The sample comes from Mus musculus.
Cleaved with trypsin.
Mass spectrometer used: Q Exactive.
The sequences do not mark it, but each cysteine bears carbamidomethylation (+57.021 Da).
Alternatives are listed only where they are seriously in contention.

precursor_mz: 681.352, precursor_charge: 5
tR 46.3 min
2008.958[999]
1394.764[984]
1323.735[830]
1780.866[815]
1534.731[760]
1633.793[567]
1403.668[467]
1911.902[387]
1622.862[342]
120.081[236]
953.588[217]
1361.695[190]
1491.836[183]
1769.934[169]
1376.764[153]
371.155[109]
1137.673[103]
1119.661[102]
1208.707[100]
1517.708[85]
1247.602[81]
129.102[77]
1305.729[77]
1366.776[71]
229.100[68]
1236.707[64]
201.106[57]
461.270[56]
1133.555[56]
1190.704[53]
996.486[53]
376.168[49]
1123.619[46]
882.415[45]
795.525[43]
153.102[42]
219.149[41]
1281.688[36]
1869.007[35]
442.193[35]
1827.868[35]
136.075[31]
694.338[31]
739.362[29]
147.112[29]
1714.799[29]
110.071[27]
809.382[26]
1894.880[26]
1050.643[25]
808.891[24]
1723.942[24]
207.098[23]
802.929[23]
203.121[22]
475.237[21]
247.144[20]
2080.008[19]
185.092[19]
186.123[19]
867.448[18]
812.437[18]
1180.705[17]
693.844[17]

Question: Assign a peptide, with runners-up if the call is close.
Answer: GGAKRVIISAPSADAPMFVMGVNHEKYDNSLK, 99%

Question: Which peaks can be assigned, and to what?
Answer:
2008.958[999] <y17>
1394.764[984] <b15>
1323.735[830] <b14>
1780.866[815] <y15>
1534.731[760] <y13>
1633.793[567] <y14>
1403.668[467] <none>
1911.902[387] <y16>
1622.862[342] <b17>
120.081[236] <immonium F>
953.588[217] <b10>
1361.695[190] <none>
1491.836[183] <b16>
1769.934[169] <b18>
1376.764[153] <b15-H2O>
371.155[109] <internal PSAD>
1137.673[103] <b12>
1119.661[102] <b12-H2O>
1208.707[100] <b13>
1517.708[85] <y13-NH3>
1247.602[81] <y10>
129.102[77] <y1-H2O>
1305.729[77] <b14-H2O>
1366.776[71] <a15>
229.100[68] <internal PM>
1236.707[64] <none>
201.106[57] <internal PM-CO>
461.270[56] <y4>
1133.555[56] <y9>
1190.704[53] <b13-H2O>
996.486[53] <none>
376.168[49] <internal PMF>
1123.619[46] <none>
882.415[45] <y15-NH3 2+>
795.525[43] <b8>
153.102[42] <none>
219.149[41] <internal FV-CO>
1281.688[36] <none>
1869.007[35] <b19>
442.193[35] <internal PSADA>
1827.868[35] <none>
136.075[31] <immonium Y>
694.338[31] <none>
739.362[29] <y6>
147.112[29] <y1>
1714.799[29] <none>
110.071[27] <immonium H>
809.382[26] <none>
1894.880[26] <y16-NH3>
1050.643[25] <b11>
808.891[24] <y14-NH3 2+>
1723.942[24] <none>
207.098[23] <none>
802.929[23] <b17-H2O 2+>
203.121[22] <none>
475.237[21] <internal PMFV>
247.144[20] <internal FV>
2080.008[19] <y18>
185.092[19] <internal PS>
186.123[19] <none>
867.448[18] <y7>
812.437[18] <none>
1180.705[17] <none>
693.844[17] <none>

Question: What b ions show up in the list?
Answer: b8, b10, b11, b12, b13, b14, b15, b16, b17, b18 and b19.